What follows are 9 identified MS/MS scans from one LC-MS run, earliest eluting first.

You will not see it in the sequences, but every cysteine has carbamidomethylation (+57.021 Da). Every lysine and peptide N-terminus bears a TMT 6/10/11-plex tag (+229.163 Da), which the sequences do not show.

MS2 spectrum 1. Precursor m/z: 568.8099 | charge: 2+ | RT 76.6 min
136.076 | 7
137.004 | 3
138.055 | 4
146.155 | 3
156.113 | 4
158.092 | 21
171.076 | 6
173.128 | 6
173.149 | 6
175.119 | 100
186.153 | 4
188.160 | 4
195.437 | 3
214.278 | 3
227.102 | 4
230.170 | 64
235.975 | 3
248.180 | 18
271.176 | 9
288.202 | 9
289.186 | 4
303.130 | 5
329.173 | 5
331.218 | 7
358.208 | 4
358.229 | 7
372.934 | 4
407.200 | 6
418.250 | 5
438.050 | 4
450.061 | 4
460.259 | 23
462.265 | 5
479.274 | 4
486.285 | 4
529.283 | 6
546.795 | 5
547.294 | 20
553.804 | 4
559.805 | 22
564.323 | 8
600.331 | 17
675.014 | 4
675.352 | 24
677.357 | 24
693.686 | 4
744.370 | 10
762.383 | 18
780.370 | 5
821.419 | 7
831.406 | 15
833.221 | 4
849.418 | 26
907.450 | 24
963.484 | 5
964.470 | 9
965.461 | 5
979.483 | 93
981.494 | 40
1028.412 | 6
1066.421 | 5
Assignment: TESQSSLR [99%]
Error: +1.4 ppm; Precursor neutral mass: 1135.605 Da
Peak identities:
y1-NH3	158.092
y1	175.119
cleaved tag	230.170
y2-NH3	271.176
y2	288.202
SQS internal	303.130
b1	331.218
y3-NH3	358.208
b2	460.259
y4	462.265
b3-H2O	529.283
b3	547.294
parent-H2O++	559.805
b4	675.352
y6	677.357
b5-H2O	744.370
b5	762.383
a6	821.419
b6-H2O	831.406
b6	849.418

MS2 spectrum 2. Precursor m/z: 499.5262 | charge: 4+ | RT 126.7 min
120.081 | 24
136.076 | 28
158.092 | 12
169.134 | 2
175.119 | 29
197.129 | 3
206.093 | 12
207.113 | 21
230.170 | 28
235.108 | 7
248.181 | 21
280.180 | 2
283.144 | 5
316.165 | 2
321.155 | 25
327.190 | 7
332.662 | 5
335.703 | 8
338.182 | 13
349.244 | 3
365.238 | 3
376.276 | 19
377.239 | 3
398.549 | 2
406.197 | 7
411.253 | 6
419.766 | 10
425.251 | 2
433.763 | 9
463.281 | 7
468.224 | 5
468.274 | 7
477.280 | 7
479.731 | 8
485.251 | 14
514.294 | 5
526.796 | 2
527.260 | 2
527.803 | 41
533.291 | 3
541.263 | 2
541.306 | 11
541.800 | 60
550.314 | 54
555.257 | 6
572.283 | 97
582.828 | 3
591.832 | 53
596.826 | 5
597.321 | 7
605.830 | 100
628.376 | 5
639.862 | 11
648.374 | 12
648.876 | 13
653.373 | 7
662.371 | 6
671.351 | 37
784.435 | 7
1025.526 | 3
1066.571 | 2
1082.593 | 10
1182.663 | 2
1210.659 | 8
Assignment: FHRPVSEQIVSFYR picked at isotope +1 [99%]
Precursor neutral mass: 1994.076 Da (M+1 peak)
Peak identities:
immonium F	120.081
immonium Y	136.076
y1-NH3	158.092
PV-CO internal	169.134
y1	175.119
PV internal	197.129
SF-CO internal	207.113
cleaved tag	230.170
SF internal	235.108
y2-NH3	321.155
b3-NH3++	327.190
b3++	335.703
y2	338.182
a1	349.244
b1	377.239
b5-NH3++	425.251
b5++	433.763
y3-NH3	468.224
b6-H2O++	468.274
b6++	477.280
y3	485.251
b2	514.294
b7-NH3++	533.291
PVSEQ internal	541.263
b7++	541.800
y4-NH3	555.257
y4	572.283
b8-H2O++	596.826
b8-NH3++	597.321
b8++	605.830
b3-NH3	653.373
b9++	662.371
y5	671.351
y6	784.435
b7	1082.593
a8	1182.663
b8	1210.659

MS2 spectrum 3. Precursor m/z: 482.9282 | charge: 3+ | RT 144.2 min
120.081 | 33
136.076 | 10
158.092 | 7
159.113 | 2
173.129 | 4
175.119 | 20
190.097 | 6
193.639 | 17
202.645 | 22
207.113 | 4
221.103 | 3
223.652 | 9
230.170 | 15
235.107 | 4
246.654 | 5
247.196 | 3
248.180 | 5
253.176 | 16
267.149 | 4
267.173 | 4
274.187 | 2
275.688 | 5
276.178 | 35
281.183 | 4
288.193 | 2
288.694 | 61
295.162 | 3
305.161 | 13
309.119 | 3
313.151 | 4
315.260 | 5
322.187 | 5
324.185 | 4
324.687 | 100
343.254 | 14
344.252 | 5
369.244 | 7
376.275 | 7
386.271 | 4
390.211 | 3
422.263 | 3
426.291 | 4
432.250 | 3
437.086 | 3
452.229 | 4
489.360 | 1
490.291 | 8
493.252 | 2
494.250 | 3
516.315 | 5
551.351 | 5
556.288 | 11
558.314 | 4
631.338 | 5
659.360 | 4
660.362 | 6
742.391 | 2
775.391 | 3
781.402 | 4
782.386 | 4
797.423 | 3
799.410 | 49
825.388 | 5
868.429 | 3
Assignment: RFN[+0.9840]GSVSFFR [99%]
Error: +0.6 ppm; Precursor neutral mass: 1445.763 Da
Peak identities:
immonium F	120.081
y1-NH3	158.092
y1	175.119
b1++	193.639
SF-CO internal	207.113
cleaved tag	230.170
SF internal	235.107
b2++	267.173
y2-NH3	305.161
y2	322.187
b3++	324.687
b1	386.271
y3-NH3	452.229
b2-NH3	516.315
y4	556.288
b3-NH3	631.338
y6	742.391
b5-NH3	775.391
y7-H2O	781.402
y7-NH3	782.386
y7	799.410

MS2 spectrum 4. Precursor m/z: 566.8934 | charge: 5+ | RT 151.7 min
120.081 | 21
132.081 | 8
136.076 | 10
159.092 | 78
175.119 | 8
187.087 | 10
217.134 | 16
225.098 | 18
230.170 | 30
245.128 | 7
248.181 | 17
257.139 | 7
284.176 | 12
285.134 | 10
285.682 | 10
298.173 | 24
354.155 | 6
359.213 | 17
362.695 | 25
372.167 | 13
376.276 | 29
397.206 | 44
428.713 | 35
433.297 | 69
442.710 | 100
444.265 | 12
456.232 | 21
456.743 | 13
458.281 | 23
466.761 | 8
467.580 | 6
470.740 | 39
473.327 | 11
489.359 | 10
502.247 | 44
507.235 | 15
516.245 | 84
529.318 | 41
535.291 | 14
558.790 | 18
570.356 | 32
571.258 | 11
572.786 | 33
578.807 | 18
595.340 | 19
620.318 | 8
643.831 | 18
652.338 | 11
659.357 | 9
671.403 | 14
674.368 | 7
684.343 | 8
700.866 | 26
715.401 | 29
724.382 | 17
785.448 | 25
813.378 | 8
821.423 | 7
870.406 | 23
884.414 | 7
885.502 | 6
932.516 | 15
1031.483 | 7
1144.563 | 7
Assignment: EVHECFLWVPFSHFNTHGK picked at isotope +1 [99%]
Precursor neutral mass: 2829.431 Da (M+1 peak)
Peak identities:
immonium F	120.081
immonium W	159.092
PF-CO internal	217.134
SH internal	225.098
cleaved tag	230.170
PF internal	245.128
HF-CO internal	257.139
HF internal	285.134
y3++	285.682
b3++	298.173
FSH-H2O internal	354.155
b1	359.213
b4++	362.695
FSH internal	372.167
y1	376.276
y2	433.297
b5++	442.710
b2	458.281
y6++	466.761
y10+++	467.580
b6-H2O++	507.235
b6++	516.245
y7++	535.291
y3	570.356
b7++	572.786
y8++	578.807
b3	595.340
y9-NH3++	643.831
y9++	652.338
y4	671.403
y10++	700.866
b4	724.382
y5	785.448
b5	884.414
y6	932.516
b6	1031.483
b7	1144.563

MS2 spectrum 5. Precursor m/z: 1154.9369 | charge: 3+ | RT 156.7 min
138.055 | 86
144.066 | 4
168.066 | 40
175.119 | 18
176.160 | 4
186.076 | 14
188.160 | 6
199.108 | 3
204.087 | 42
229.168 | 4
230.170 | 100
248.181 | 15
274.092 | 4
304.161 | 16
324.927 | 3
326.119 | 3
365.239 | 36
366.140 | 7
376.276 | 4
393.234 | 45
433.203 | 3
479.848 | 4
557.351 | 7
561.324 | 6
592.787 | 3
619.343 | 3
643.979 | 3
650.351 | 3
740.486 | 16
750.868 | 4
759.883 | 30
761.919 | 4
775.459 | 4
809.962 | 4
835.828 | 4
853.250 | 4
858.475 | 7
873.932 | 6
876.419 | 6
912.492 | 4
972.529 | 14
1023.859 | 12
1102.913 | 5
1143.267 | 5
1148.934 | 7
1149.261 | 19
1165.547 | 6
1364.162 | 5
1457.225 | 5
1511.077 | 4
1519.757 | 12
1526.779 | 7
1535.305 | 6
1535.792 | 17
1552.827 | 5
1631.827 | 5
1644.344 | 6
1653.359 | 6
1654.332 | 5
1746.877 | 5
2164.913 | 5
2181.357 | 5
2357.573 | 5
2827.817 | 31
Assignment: YPALTKPENQDIDWTLLEGETREER picked at isotope +1 [90%]
Precursor neutral mass: 3461.789 Da (M+1 peak)
Peak identities:
y1	175.119
cleaved tag	230.170
y2	304.161
a1	365.239
b1	393.234
y3	433.203
b3	561.324
PALTK internal	740.486
y12-H2O++	750.868
y12++	759.883
b5	775.459
b11++	858.475
y14++	873.932
y7	876.419
b13++	972.529
y24+++	1023.859
parent-NH3+++	1148.934
parent-NH3+++ isotope	1149.261
y19++	1165.547
y24-NH3++	1526.779
y24++	1535.305
b24++	1644.344
y14	1746.877

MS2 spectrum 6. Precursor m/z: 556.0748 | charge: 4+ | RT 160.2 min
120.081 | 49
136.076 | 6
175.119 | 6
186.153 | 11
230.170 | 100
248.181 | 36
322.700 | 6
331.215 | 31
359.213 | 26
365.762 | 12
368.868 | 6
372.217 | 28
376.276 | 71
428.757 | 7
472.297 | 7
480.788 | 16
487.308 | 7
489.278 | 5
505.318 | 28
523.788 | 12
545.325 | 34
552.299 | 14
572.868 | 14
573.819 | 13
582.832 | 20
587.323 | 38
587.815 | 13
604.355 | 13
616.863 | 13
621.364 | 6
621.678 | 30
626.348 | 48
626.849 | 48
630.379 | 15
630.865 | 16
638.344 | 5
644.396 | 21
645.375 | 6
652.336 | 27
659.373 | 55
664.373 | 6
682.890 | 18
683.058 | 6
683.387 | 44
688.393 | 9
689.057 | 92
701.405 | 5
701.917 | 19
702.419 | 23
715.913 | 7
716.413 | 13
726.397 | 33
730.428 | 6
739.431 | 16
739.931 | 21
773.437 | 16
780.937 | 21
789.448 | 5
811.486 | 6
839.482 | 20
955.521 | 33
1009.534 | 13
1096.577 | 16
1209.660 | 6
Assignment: ELDRLLSGFGLEREK picked at isotope +1 [99%]
Precursor neutral mass: 2220.270 Da (M+1 peak)
Peak identities:
immonium F	120.081
cleaved tag	230.170
y3-NH3++	322.700
y3++	331.215
b1	359.213
b4++	372.217
y1	376.276
b5++	428.757
b2	472.297
y6++	480.788
y2-H2O	487.308
y2	505.318
y12+++	545.325
y8++	582.832
b3	587.323
y14+++	621.364
y9++	626.348
y9++ isotope	626.849
b9++	630.865
y3-NH3	644.396
b10++	659.373
y10++	682.890
y10++ isotope	683.387
b11++	715.913
b11++ isotope	716.413
b4-NH3	726.397
y11-H2O++	730.428
y11++	739.431
y11++ isotope	739.931
y4-NH3	773.437
b5-NH3	839.482

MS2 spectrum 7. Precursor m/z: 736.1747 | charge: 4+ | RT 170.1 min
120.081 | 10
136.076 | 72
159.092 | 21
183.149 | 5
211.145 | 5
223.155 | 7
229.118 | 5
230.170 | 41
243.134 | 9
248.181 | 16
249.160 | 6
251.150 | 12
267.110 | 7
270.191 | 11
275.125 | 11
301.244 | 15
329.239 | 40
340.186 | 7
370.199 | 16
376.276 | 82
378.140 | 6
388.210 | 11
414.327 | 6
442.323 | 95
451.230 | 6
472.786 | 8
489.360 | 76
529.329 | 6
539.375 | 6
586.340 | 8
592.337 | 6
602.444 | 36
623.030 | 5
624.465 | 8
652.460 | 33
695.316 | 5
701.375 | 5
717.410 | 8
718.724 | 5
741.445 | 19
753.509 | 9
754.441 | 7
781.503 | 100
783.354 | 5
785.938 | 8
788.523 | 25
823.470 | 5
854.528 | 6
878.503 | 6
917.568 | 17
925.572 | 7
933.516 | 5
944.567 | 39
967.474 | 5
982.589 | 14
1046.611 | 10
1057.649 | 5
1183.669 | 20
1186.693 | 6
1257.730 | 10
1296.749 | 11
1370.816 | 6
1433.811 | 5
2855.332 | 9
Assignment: VIPLEYLEAIHHLHEEWLIK picked at isotope +1 [99%]
Precursor neutral mass: 2940.670 Da (M+1 peak)
Peak identities:
immonium Y	136.076
immonium W	159.092
IP-CO internal	183.149
IP internal	211.145
IH-CO internal	223.155
cleaved tag	230.170
LE internal	243.134
IH internal	251.150
HE internal	267.110
HH internal	275.125
a1	301.244
b1	329.239
PLE internal	340.186
y1	376.276
IHH internal	388.210
a2	414.327
b2	442.323
EAIH internal	451.230
y2	489.360
b3	539.375
y7++	592.337
y3	602.444
a4	624.465
b4	652.460
y9++	717.410
a5	753.509
b11++	754.441
b5	781.503
y10++	785.938
y4	788.523
y5	917.568
y13-H2O++	933.516
b6	944.567
y6	1046.611
b7	1057.649
y7	1183.669
b8	1186.693
b9	1257.730
y8	1296.749
b10	1370.816
y9	1433.811

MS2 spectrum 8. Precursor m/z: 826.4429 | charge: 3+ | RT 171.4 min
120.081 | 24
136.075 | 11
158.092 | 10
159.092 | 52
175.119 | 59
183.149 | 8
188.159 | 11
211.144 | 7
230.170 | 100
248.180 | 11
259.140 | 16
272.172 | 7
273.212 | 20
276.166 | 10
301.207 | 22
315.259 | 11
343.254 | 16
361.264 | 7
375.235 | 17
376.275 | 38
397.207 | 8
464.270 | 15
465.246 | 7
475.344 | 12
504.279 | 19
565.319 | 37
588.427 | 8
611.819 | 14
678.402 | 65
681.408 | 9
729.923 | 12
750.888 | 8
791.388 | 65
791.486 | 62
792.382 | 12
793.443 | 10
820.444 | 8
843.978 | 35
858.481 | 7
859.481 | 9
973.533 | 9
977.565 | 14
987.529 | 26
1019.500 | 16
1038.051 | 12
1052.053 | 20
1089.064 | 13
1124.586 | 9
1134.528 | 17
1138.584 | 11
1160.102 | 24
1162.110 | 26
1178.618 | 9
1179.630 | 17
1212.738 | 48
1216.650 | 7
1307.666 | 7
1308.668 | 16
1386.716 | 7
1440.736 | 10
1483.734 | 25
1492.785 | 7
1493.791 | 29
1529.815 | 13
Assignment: AYTLLWPLRDLDTGEEVTR [99%]
Error: -3.9 ppm; Precursor neutral mass: 2476.307 Da
Peak identities:
immonium Y	136.075
y1-NH3	158.092
immonium W	159.092
y1	175.119
PL-CO internal	183.149
PL internal	211.144
cleaved tag	230.170
y2-NH3	259.140
a1	273.212
y2	276.166
b1	301.207
y3	375.235
b2	464.270
y4	504.279
b3	565.319
b4	678.402
b10++	729.923
y13++	750.888
y7	791.388
b5	791.486
parent-H2O+++	820.444
b12++	843.978
b6	977.565
b15++	987.529
y9	1019.500
b16++	1052.053
y18++	1089.064
y10	1134.528
y13-NH3	1483.734

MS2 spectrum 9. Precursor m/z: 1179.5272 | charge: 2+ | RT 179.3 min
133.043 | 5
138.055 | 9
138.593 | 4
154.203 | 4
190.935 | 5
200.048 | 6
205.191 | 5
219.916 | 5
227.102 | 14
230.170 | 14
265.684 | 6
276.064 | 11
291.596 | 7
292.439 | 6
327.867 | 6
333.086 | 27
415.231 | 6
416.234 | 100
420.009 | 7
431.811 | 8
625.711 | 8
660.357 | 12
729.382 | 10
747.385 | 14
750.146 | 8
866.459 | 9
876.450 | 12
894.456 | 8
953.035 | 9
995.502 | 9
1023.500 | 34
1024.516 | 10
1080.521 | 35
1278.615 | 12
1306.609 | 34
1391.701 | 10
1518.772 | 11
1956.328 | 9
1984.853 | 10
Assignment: ADPFSFEGPEIVDCDGCTI [90%]
Error: +0.2 ppm; Precursor neutral mass: 2357.040 Da
Peak identities:
immonium C(cam)	133.043
PE internal	227.102
cleaved tag	230.170
DC internal	276.064
CDG internal	333.086
b2	416.234
b4	660.357
b5-H2O	729.382
b5	747.385
a6	866.459
b6-H2O	876.450
b6	894.456
a7	995.502
b7	1023.500
b8	1080.521
a10	1278.615
b10	1306.609
b12	1518.772

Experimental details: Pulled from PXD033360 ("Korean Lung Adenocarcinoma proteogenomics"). Sample: Homo sapiens. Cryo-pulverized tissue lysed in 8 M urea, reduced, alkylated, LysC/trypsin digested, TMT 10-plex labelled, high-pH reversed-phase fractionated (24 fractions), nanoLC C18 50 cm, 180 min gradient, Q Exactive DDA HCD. Sample details: material: lung tissue; clinical group: never-smoker lung adenocarcinoma without EGFR or ALK alteration; extract: tryptic peptides, high-pH reversed-phase fraction, global proteome; fraction: 15. Peptides were generated by digestion with trypsin. MS/MS on Q Exactive, fragmentation by HCD.